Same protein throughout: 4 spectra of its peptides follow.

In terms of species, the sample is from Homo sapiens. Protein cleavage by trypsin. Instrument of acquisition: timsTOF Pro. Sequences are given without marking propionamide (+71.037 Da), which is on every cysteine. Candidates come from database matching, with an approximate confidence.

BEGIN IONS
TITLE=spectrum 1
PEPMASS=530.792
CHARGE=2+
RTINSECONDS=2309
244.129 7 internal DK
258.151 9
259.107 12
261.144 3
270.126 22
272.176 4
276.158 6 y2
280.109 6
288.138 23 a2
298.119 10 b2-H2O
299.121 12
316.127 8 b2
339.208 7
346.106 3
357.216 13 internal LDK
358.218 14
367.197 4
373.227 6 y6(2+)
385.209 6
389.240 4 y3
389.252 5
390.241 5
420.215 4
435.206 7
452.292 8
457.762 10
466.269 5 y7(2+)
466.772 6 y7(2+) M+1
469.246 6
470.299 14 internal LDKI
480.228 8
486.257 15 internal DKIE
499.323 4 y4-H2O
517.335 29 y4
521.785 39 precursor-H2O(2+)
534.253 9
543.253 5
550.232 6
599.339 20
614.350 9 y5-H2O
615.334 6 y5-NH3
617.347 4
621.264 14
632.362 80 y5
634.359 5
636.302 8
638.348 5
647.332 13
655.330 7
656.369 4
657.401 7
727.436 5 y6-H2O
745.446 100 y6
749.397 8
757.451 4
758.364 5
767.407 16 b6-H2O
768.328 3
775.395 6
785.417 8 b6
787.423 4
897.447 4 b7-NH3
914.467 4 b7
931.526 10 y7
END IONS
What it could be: {"EWLDKIEK": "firm"}

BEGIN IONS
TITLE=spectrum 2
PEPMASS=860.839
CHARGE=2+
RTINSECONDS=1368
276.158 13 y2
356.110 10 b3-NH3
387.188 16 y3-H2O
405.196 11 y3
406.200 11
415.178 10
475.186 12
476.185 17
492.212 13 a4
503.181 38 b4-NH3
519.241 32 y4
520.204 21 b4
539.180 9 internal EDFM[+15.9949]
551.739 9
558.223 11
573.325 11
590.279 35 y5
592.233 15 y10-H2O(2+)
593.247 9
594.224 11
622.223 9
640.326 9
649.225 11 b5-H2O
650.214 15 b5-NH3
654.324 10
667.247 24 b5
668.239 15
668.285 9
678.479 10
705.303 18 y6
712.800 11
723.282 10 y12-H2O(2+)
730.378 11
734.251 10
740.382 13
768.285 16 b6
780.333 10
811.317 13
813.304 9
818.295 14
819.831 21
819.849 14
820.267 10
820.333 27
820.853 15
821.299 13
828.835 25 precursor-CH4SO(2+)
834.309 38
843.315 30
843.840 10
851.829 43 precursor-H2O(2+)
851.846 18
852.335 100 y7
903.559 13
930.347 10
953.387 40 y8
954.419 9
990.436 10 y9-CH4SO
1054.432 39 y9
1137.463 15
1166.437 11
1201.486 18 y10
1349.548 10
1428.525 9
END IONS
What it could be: {"QEDFM[+15.9949]TTM[+15.9949]DANEEK": "firm"}

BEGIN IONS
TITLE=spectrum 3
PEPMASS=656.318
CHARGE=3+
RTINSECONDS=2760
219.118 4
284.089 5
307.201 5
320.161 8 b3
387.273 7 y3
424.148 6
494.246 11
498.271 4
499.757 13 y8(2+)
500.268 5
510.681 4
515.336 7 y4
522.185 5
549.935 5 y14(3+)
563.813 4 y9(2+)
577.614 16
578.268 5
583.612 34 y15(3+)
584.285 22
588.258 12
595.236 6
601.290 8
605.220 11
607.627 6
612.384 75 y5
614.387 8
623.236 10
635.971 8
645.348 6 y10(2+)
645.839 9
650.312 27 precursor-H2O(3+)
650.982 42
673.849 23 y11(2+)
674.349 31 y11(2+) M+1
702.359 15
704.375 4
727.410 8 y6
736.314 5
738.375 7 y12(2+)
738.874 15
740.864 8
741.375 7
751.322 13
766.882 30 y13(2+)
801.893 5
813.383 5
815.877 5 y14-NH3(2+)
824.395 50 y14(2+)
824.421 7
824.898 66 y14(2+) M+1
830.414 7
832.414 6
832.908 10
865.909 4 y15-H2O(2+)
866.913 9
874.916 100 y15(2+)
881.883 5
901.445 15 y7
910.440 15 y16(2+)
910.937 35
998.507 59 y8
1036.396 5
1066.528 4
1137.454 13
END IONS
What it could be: {"FATDGEGYKPCDPQVIR": "firm"}

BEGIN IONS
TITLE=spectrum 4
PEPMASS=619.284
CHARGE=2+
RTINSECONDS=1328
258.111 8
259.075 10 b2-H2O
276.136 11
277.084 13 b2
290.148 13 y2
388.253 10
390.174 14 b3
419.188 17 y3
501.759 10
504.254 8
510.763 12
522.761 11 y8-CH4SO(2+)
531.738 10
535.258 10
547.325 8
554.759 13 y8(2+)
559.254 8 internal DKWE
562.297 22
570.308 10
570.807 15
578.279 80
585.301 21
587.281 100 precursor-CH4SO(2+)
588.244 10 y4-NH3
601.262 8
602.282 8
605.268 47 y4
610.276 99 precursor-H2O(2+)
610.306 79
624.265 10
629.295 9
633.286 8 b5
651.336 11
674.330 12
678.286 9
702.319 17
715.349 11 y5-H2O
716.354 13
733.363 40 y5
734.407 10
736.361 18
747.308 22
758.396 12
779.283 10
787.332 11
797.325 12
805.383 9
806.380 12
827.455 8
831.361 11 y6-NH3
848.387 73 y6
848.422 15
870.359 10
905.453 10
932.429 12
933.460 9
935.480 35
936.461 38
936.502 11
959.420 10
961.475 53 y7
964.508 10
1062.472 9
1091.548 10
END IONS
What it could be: {"EM[+15.9949]IDKWEDR": "firm"}

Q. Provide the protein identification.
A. Spectrin beta chain, non-erythrocytic 1 (SPTBN1, Q01082).